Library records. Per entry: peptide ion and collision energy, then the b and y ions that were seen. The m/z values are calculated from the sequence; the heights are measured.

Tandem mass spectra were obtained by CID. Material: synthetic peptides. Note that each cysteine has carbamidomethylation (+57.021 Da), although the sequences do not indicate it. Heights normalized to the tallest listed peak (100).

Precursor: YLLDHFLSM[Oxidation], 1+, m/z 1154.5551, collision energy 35
```text
m/z 366.17 I 3 y3
m/z 390.24 I 1 b3
m/z 505.27 I 2 b4
m/z 513.24 I 10 y4
m/z 642.32 I 24 b5
m/z 650.30 I 15 y5
m/z 765.32 I 11 y6
m/z 789.39 I 79 b6
m/z 878.41 I 6 y7
m/z 902.48 I 100 b7
m/z 989.51 I 64 b8
m/z 991.49 I 1 y8
```

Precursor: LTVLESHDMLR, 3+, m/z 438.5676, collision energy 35
```text
m/z 175.12 I 1 y1
m/z 210.13 I 1 y3++
m/z 215.14 I 40 b2
m/z 288.20 I 1 y2
m/z 314.21 I 2 b3
m/z 336.17 I 5 y5++
m/z 379.68 I 24 y6++
m/z 390.72 I 1 b7++
m/z 419.24 I 4 y3
m/z 427.29 I 4 b4
m/z 444.21 I 6 y7++
m/z 448.23 I 1 b8++
m/z 500.75 I 51 y8++
m/z 534.27 I 5 y4
m/z 556.33 I 2 b5
m/z 570.29 I 1 b10++
m/z 600.81 I 100 y10++
m/z 643.37 I 1 b6
m/z 671.33 I 1 y5
m/z 758.36 I 2 y6
m/z 780.43 I 1 b7
m/z 887.40 I 2 y7
m/z 895.45 I 1 b8
m/z 1000.49 I 1 y8
m/z 1026.49 I 1 b9
```

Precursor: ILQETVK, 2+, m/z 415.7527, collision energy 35
```text
m/z 147.11 I 1 y1
m/z 227.18 I 26 b2
m/z 246.18 I 1 y2
m/z 302.67 I 1 y5++
m/z 347.23 I 1 y3
m/z 355.23 I 3 b3
m/z 359.21 I 2 y6++
m/z 476.27 I 8 y4
m/z 484.28 I 1 b4
m/z 585.32 I 1 b5
m/z 604.33 I 100 y5
m/z 684.39 I 1 b6
m/z 717.41 I 14 y6
```

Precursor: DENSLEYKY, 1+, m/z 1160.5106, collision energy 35
```text
m/z 359.12 I 9 b3
m/z 446.15 I 13 b4
m/z 473.24 I 53 y3
m/z 559.24 I 21 b5
m/z 602.28 I 43 y4
m/z 688.28 I 69 b6
m/z 715.37 I 16 y5
m/z 802.40 I 19 y6
m/z 851.34 I 66 b7
m/z 916.44 I 56 y7
m/z 979.44 I 9 b8
m/z 1045.48 I 100 y8
```

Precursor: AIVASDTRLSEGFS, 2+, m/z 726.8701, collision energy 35
```text
m/z 253.12 I 4 y2
m/z 284.20 I 5 b3
m/z 310.14 I 5 y3
m/z 355.23 I 4 b4
m/z 398.20 I 1 y7++
m/z 439.18 I 11 y4
m/z 442.27 I 3 b5
m/z 464.27 I 3 b9++
m/z 506.24 I 1 y9++
m/z 507.78 I 2 b10++
m/z 526.21 I 12 y5
m/z 549.76 I 1 y10++
m/z 557.29 I 4 b6
m/z 572.30 I 6 b11++
m/z 585.28 I 4 y11++
m/z 600.81 I 47 b12++
m/z 634.81 I 16 y12++
m/z 639.30 I 13 y6
m/z 658.34 I 4 b7
m/z 674.35 I 100 b13++
m/z 691.35 I 3 y13++
m/z 795.40 I 4 y7
m/z 814.44 I 18 b8
m/z 896.45 I 7 y8
m/z 927.53 I 28 b9
m/z 1011.47 I 6 y9
m/z 1014.56 I 35 b10
m/z 1098.51 I 11 y10
m/z 1143.60 I 38 b11
m/z 1169.54 I 10 y11
m/z 1200.62 I 33 b12
m/z 1268.61 I 3 y12
m/z 1347.69 I 1 b13
```

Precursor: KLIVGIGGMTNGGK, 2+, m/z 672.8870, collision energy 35
```text
m/z 204.13 I 1 y2
m/z 242.19 I 9 b2
m/z 261.16 I 2 y3
m/z 341.24 I 14 b7++
m/z 355.27 I 9 b3
m/z 361.17 I 2 y8++
m/z 375.20 I 3 y4
m/z 435.27 I 1 b9++
m/z 446.22 I 2 y10++
m/z 454.34 I 26 b4
m/z 476.25 I 3 y5
m/z 485.79 I 4 b10++
m/z 511.36 I 8 b5
m/z 552.30 I 8 y12++
m/z 571.32 I 7 b12++
m/z 599.83 I 6 b13++
m/z 607.29 I 6 y6
m/z 624.44 I 19 b6
m/z 664.31 I 100 y7
m/z 681.47 I 4 b7
m/z 721.33 I 26 y8
m/z 738.49 I 2 b8
m/z 834.41 I 9 y9
m/z 869.53 I 3 b9
m/z 891.44 I 75 y10
m/z 970.58 I 6 b10
m/z 990.50 I 25 y11
m/z 1084.62 I 5 b11
m/z 1103.59 I 77 y12
m/z 1141.64 I 2 b12
m/z 1198.66 I 22 b13
m/z 1216.67 I 43 y13
```

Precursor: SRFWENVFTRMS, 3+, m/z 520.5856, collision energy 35
```text
m/z 196.11 I 1 b3++
m/z 197.10 I 1 y3++
m/z 237.09 I 1 y2
m/z 244.14 I 1 b2
m/z 289.15 I 1 b4++
m/z 321.16 I 15 y5++
m/z 353.67 I 1 b5++
m/z 370.69 I 3 y6++
m/z 391.21 I 2 b3
m/z 393.19 I 4 y3
m/z 410.69 I 6 b6++
m/z 427.71 I 5 y7++
m/z 460.22 I 64 b7++
m/z 492.23 I 100 y8++
m/z 494.24 I 24 y4
m/z 533.76 I 7 b8++
m/z 577.29 I 2 b4
m/z 584.28 I 3 b9++
m/z 585.27 I 1 y9++
m/z 641.31 I 54 y5
m/z 662.33 I 8 b10++
m/z 706.33 I 4 b5
m/z 727.85 I 9 b11++
m/z 740.38 I 3 y6
m/z 820.37 I 6 b6
m/z 854.42 I 1 y7
m/z 919.44 I 8 b7
m/z 983.46 I 1 y8
```

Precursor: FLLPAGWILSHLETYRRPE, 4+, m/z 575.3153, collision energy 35
```text
m/z 201.11 I 1 y3++
m/z 245.11 I 1 y2
m/z 261.16 I 11 b2
m/z 274.48 I 1 y6+++
m/z 279.16 I 1 y4++
m/z 317.49 I 1 y7+++
m/z 355.19 I 1 y8+++
m/z 360.69 I 1 y5++
m/z 374.24 I 4 b3
m/z 400.88 I 1 y9+++
m/z 401.21 I 1 y3
m/z 411.22 I 1 y6++
m/z 467.58 I 1 y11+++
m/z 471.30 I 1 b4
m/z 505.28 I 1 y12+++
m/z 532.28 I 1 y8++
m/z 542.33 I 1 b5
m/z 557.32 I 5 y4
m/z 586.31 I 1 y14+++
m/z 599.36 I 1 b6
m/z 600.81 I 1 y9++
m/z 609.99 I 1 y15+++
m/z 618.35 I 1 b11++
m/z 633.35 I 1 b16+++
m/z 642.34 I 97 y16+++
m/z 644.33 I 2 y10++
m/z 674.89 I 1 b12++
m/z 680.03 I 100 y17+++
m/z 685.38 I 1 b17+++
m/z 700.87 I 2 y11++
m/z 717.73 I 6 y18+++
m/z 717.73 I 6 b18+++
m/z 720.38 I 1 y5
m/z 739.41 I 1 b13++
m/z 757.41 I 2 y12++
m/z 785.43 I 1 b7
m/z 821.43 I 1 y6
m/z 850.45 I 1 y13++
m/z 871.47 I 1 b15++
m/z 878.96 I 1 y14++
m/z 898.52 I 1 b8
m/z 914.48 I 1 y15++
m/z 949.52 I 1 b16++
m/z 950.47 I 1 y7
m/z 963.01 I 1 y16++
m/z 1011.60 I 1 b9
m/z 1019.55 I 1 y17++
m/z 1027.57 I 1 b17++
m/z 1063.55 I 1 y8
m/z 1098.63 I 1 b10
m/z 1235.69 I 1 b11
```